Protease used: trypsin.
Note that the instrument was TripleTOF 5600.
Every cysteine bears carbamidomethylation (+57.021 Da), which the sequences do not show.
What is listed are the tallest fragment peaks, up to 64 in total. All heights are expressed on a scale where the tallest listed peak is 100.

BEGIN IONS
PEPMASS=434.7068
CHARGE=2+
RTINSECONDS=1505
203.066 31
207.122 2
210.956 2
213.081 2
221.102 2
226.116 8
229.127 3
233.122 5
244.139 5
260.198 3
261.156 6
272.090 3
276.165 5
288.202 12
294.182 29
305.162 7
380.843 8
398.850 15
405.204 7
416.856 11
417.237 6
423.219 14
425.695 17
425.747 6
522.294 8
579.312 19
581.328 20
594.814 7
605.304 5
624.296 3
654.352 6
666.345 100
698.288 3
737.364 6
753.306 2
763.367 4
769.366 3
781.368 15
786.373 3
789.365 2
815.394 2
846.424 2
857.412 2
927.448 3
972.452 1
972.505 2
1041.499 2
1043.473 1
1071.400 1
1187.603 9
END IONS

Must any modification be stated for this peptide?
No modifications to list.

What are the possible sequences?
SDSGVEFK (confidence 0.99)

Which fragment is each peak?
b2 203.066
b3-H2O 272.090
y2 294.182
y3 423.219
prec-H2O++ 425.695
y4 522.294
y5 579.312
y6 666.345
y7-H2O 763.367
y7 781.368

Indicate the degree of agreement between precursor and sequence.
Calculated m/z 434.7060 implies an error of +1.9 ppm.